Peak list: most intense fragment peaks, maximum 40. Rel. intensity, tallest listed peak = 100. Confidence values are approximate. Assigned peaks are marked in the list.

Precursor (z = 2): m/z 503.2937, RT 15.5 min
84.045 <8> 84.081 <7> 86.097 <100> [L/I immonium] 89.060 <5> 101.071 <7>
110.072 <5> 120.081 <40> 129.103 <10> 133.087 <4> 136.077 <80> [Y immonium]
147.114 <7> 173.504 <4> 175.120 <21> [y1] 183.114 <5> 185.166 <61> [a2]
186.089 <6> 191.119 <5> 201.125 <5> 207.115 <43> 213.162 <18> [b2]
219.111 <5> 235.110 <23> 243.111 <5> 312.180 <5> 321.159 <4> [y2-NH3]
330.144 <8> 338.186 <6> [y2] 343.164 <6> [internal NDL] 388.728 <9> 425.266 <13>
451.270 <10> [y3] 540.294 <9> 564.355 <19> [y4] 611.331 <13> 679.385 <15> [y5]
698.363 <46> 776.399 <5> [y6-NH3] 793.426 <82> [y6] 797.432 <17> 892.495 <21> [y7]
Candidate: IVNDLIYR [confident, 99%]
Modifications: none | Formula: C46H76N12O13 | Error: +7.3 ppm | Explained intensity: 59% | Organism: Saccharomyces cerevisiae | Measured neutral mass: 1004.573 Da

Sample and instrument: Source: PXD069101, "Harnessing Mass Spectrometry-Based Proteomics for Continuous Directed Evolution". The sample originates from Saccharomyces cerevisiae. Sample details: method: nano C18 LC, Orbitrap Fusion DDA, label-free. The protease here was trypsin. The peptide ions were fragmented by HCD.